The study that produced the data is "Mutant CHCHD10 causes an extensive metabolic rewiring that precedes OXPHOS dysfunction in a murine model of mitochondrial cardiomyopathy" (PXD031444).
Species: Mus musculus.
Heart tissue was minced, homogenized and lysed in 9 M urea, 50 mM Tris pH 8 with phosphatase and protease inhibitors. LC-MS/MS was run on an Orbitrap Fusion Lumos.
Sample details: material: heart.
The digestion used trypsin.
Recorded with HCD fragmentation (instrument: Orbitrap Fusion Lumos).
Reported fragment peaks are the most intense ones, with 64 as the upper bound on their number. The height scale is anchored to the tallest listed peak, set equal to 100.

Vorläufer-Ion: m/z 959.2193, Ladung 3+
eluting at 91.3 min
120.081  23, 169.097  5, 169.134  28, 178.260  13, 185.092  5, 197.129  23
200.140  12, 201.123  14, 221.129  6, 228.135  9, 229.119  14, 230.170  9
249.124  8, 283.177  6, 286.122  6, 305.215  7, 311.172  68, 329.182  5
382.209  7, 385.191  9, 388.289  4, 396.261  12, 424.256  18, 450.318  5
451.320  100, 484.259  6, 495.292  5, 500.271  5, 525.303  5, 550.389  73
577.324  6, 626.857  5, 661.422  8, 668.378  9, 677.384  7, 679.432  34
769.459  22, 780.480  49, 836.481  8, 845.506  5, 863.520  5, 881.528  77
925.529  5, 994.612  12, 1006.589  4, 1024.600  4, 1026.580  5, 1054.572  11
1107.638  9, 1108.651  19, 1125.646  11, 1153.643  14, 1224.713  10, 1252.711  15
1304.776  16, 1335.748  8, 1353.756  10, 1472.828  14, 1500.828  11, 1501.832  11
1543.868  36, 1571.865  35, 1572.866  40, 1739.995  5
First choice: VETGILRPGMVVTFAPVNITTEVK(tmtpro)
Conf.: very strong
Mods: a TMTpro tag on K24 | Chemical formula: C124[13C]7H220N30[15N]2O37S | Precursor mass error: +5.1 ppm | Cleavages seen: 16 of 23 | Order not shown by the fragments: V1-E2, T3-I5, L6-R7, P8-M10, P16-V17
Ion assignments: [(120.081, "imm F"), (169.097, "internal-AP"), (169.134, "internal-PV-CO"), (197.129, "internal-PV"), (200.140, "internal-NI-CO"), (201.123, "a2"), (221.129, "internal-TF-CO"), (228.135, "internal-NI"), (229.119, "b2"), (249.124, "internal-TF"), (286.122, "internal-PGM"), (305.215, "cleaved tag"), (311.172, "internal-PVN"), (329.182, "internal-NIT"), (382.209, "internal-APVN"), (385.191, "internal-PGMV"), (424.256, "internal-PVNI"), (451.320, "y1"), (484.259, "internal-PGMVV"), (500.271, "b5"), (525.303, "internal-PVNIT"), (550.389, "y2"), (577.324, "b11++"), (626.857, "b12++"), (661.422, "y3-H2O"), (668.378, "b13-H2O++"), (677.384, "b13++"), (679.432, "y3"), (769.459, "b7"), (780.480, "y4"), (863.520, "y5-H2O"), (881.528, "y5"), (994.612, "y6"), (1026.580, "a10"), (1054.572, "b10"), (1108.651, "y7"), (1125.646, "a11"), (1153.643, "b11"), (1224.713, "a12"), (1252.711, "b12"), (1304.776, "y9"), (1335.748, "b13-H2O"), (1353.756, "b13"), (1472.828, "a14"), (1500.828, "b14"), (1501.832, "b14 isotope"), (1543.868, "a15"), (1571.865, "b15"), (1572.866, "b15 isotope")]